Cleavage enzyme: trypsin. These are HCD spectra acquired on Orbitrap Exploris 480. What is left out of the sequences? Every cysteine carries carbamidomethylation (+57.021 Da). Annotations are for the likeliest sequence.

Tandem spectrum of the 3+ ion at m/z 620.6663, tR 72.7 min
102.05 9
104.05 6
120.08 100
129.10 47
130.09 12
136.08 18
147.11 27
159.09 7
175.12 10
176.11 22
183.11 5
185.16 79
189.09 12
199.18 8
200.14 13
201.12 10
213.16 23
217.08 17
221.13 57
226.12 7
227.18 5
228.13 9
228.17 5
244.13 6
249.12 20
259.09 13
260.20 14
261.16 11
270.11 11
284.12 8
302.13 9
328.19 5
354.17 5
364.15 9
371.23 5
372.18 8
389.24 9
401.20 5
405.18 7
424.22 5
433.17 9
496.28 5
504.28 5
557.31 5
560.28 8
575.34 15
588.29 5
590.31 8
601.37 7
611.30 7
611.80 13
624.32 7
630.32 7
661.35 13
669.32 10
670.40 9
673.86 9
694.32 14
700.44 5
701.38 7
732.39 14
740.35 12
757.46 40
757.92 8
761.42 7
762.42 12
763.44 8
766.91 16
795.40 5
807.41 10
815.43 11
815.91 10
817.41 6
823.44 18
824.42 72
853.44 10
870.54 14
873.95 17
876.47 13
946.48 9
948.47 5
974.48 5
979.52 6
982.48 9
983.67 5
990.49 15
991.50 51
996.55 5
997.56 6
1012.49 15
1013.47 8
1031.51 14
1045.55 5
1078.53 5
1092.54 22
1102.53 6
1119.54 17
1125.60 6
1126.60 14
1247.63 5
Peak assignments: y1 +K = 147.11, y2 +N = 261.16, y3 +Y = 424.22, y6 +SSA = 669.32, y7 +A = 740.35, y8 +L = 853.44, y9 +E = 982.48, y10 +H = 1119.54, y10^2 = 560.28, y11 +K = 1247.63, y11^2 = 624.32, y12^2 +V = 673.86, y14^2 +SV = 766.91, y15^2 +D = 824.42, y16^2 +V = 873.95, b2 +LV = 213.16, b3 +D = 328.19, b7^2 = 371.23, b9^2 +HE = 504.28, y1-18 = 129.10, y1-17 = 130.09, y2-17 = 244.13, y15-17^2 = 815.91, b5-18 = 496.28, a2 = 185.16, internal VDS-18 = 284.12, internal VDS = 302.13, internal VDSV = 401.20, immonium E = 102.05, immonium Y = 136.08
Proposed sequence: LVDSVVKHELASSAYNK 99%
Mods: none
Share of listed intensity explained: 36%
Bonds covered: 13 of 16
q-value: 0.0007
Specificity: one end was not made by the enzyme